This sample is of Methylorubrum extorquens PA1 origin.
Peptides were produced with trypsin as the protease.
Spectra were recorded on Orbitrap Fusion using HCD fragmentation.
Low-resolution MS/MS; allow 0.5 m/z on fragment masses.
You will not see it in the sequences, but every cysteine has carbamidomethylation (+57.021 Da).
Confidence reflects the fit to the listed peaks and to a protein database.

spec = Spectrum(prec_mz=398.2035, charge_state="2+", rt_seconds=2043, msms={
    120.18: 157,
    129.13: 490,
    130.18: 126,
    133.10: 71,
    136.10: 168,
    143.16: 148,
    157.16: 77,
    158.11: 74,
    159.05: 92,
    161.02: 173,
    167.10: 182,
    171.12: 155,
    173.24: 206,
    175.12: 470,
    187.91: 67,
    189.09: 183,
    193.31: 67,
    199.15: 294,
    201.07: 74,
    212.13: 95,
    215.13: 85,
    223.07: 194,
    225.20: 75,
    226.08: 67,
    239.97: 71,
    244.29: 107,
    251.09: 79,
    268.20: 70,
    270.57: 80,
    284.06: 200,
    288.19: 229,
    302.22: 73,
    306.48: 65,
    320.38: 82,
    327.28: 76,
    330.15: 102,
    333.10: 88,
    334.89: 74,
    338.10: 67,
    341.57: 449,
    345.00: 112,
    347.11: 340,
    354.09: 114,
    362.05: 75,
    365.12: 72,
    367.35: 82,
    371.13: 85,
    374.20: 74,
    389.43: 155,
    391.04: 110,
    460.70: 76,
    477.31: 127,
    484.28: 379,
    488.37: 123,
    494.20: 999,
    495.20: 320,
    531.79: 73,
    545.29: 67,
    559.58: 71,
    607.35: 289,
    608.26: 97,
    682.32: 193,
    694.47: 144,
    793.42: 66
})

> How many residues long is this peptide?
Its length is 7 residues.

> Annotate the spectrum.
y4 (494.20), y1 (175.12), y3 (347.11), y4 13C (495.20), y5 (607.35), b2 (189.09), a2 (161.02), immonium F (120.18), b2-H2O (171.12), precursor-H2O(2+) (389.43), y6 (694.47), y3-NH3 (330.15), y5 13C (608.26), y1-H2O (157.16), b3 (302.22)

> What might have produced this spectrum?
{"TSIFGDR": "98%"}

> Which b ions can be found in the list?
b2 and b3.